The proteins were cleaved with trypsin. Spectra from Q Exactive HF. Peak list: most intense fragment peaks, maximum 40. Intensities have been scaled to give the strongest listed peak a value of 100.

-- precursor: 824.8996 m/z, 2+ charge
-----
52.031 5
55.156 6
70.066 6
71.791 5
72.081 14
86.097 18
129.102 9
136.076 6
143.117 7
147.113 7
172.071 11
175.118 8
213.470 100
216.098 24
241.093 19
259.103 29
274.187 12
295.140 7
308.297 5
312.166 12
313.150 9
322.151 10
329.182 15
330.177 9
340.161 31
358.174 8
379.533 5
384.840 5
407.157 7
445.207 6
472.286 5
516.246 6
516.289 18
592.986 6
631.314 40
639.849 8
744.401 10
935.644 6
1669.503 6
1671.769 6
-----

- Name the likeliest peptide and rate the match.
  GNSVSAM[Oxidation]ELLDNQRV
Match confidence: very high, 99%

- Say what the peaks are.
  72.08 -> immonium V; 86.10 -> immonium L/I; 172.07 -> b2; 241.09 -> b3-H2O; 259.10 -> b3; 274.19 -> y2; 330.18 -> a4; 340.16 -> b4-H2O; 358.17 -> b4; 445.21 -> b5; 516.25 -> b6; 516.29 -> y4; 631.31 -> y5; 744.40 -> y6